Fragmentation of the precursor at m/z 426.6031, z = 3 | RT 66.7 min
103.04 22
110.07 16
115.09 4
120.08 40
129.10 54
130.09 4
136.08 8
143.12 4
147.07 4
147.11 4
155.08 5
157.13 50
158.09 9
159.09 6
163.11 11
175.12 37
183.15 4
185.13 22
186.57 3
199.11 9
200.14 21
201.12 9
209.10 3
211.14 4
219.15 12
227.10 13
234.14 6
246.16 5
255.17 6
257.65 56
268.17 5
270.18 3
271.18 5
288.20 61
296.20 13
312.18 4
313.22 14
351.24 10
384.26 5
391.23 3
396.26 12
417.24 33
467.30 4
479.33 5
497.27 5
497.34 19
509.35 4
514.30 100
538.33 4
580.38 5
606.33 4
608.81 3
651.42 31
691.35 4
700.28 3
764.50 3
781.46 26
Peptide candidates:
  ALAKLPGLPELR - 99%
Elemental formula: C59H104N16O15; Monoisotopic mass: 1276.7867 Da; Precursor error: +0.6 ppm; Share of listed intensity explained: 65%; Backbone bonds with an ion: 8 of 11; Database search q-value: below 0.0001; Species: Myxococcus xanthus
Assignments:
| m/z | ion |
|---|---|
| 155.08 | internal PG |
| 157.13 | a(2)+ |
| 158.09 | y(1)-NH3+ |
| 175.12 | y(1)+ |
| 183.15 | internal LP-CO |
| 185.13 | b(2)+ |
| 199.11 | internal PE-CO |
| 200.14 | internal AK |
| 211.14 | internal LP |
| 227.10 | internal PE |
| 257.65 | y(4)++ |
| 268.17 | internal LPG |
| 271.18 | y(2)-NH3+ |
| 288.20 | y(2)+ |
| 313.22 | internal LAK |
| 384.26 | b(4)+ |
| 391.23 | y(7)++ |
| 417.24 | y(3)+ |
| 479.33 | b(5)-H2O+ |
| 497.27 | y(4)-NH3+ |
| 497.34 | b(5)+ |
| 514.30 | y(4)+ |
| 538.33 | y(10)-H2O++ |
| 651.42 | b(7)+ |
| 764.50 | b(8)+ |
| 781.46 | y(7)+ |

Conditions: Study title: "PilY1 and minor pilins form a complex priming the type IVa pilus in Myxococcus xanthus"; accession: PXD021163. Organism(s): Myxococcus xanthus DK 1622. Cells lysed in 2% SLS at 95 °C, reduced (TCEP), alkylated (iodoacetamide), acetone precipitated, trypsin digested, C18 desalted; nanoLC C18 120 min gradient on Q Exactive Plus, data-dependent MS/MS, label-free quantification (iBAQ). The sample: strain: DK1622 derivative. Proteolysis was carried out with trypsin.